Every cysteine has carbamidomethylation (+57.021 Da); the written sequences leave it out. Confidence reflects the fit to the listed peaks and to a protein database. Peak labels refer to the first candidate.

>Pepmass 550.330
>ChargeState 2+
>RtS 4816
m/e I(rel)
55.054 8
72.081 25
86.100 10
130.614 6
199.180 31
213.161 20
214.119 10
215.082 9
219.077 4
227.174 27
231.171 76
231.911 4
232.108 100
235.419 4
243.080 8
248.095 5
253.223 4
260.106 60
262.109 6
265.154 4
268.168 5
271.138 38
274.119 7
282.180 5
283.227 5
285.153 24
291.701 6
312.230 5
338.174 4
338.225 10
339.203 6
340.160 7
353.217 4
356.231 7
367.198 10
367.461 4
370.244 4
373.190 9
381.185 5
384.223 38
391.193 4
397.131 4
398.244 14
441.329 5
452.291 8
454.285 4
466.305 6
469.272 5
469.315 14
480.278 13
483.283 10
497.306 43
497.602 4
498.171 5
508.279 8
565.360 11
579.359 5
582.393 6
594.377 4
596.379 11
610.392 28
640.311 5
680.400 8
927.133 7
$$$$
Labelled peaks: y2 at 231.171; b2 at 227.174; b4 at 398.244; b5 at 497.306; b6 at 610.392; y2-18 at 213.161; y3-18 at 373.190; b5-17 at 480.278; a2 at 199.180; a4 at 370.244; a5 at 469.315; a6 at 582.393; int GNV at 271.138; int LGN at 285.153; int VLV at 312.230; int LGNV at 384.223; imm(V) at 72.081
Possible peptides:
  LLGNVLVCVL, very high
Modified residues: only the fixed ones; Intensity explained: 49%; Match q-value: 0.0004; Peptide ends: one end was not made by the enzyme; Order taken from the database: G3-N4, V7-C8, V9-L10

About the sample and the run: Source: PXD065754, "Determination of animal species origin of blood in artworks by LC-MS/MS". Recorded for this sample: extract: tryptic peptide digest. The peptides come from proteins digested with trypsin. These spectra were measured on timsTOF HT.